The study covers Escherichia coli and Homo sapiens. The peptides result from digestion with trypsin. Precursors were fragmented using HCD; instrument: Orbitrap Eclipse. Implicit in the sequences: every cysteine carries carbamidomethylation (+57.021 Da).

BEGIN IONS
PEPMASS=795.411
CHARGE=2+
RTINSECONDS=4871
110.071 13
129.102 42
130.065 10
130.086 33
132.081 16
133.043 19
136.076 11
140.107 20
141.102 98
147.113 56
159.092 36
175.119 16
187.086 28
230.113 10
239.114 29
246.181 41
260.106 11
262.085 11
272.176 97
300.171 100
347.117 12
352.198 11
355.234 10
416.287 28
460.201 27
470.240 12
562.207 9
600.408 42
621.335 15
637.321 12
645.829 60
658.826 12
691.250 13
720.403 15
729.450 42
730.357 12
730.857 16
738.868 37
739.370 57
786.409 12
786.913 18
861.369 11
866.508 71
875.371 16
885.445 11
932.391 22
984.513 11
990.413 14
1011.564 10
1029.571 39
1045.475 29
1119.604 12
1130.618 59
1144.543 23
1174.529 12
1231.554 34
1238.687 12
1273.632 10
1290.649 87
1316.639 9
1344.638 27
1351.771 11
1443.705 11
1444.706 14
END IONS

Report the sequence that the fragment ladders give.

Precursor: m/z 795.411; charge: 2+; neutral mass: 1588.807 Da.

Reading the y ions from the C-terminus, with water plus a proton (19.018) as the start:
y1 147.113: +128.095 = K
y2 246.181: +99.068 = V
y4 416.287: +170.106 = a gap that fits A + V, or G + L/I (order open)
y 600.408: +184.121 = a gap that fits A + L/I (order open)
y 729.450: +129.042 = E
y 866.508: +137.058 = H
y 1029.571: +163.063 = Y
y 1130.618: +101.047 = T
y 1290.649: +160.031 = C(+57.02)
Delta (MH+ - last y): 299.17 = a gap that fits L/I + W (order open)

Starting from a proton (1.007), the b series reads from the N-terminus:
b2 300.171: +299.164 = a gap that fits L/I + W (order open)
b3 460.201: +160.030 = C(+57.02)
b 861.369: +401.168 = a gap, left open
b 990.413: +129.044 = E
b 1174.529: +184.116 = a gap that fits A + L/I (order open)
b 1231.554: +57.025 = G
b 1344.638: +113.084 = L/I
b 1443.705: +99.067 = V
Spacing between the final b ion and MH+ minus water: 128.10 = K

The steps fix [299.164]CTYHE[184.116]GLVK, where a mass stands for residues that they leave open. I and L are not distinguished.

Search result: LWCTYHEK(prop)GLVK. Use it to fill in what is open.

299.164 = LW (calculated 299.163)
184.116 = K(prop) (calculated 184.121)
The whole peptide comes to 1588.807 Da, against 1588.807 measured.

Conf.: good
Peaks accounted for:
147.113 y(1) +K
246.181 y(2) +V
416.287 y(4) +GL
600.408 y(5) +K(prop)
729.450 y(6) +E
866.508 y(7) +H
1029.571 y(8) +Y
1130.618 y(9) +T
1290.649 y(10) +C
645.829 y(10)++
738.868 y(11)++ +W
300.171 b(2) +LW
460.201 b(3) +C
861.369 b(6) +TYH
990.413 b(7) +E
1174.529 b(8) +K(prop)
1231.554 b(9) +G
1344.638 b(10) +L
1443.705 b(11) +V
129.102 y(1)-H2O
130.086 y(1)-NH3
1011.564 y(8)-H2O
1273.632 y(10)-NH3
637.321 y(10)-NH3++
730.357 y(11)-NH3++
272.176 a(2)
1316.639 a(10)
786.409 prec-H2O++
262.085 internal-CT
347.117 internal-WC
355.234 internal-K(prop)GL
562.207 internal-CTYH
110.071 immonium H
133.043 immonium C(cam)
136.076 immonium Y
159.092 immonium W
730.857 y(11)-NH3++ isotope
739.370 y(11)++ isotope
786.913 prec-H2O++ isotope
1444.706 b(11) isotope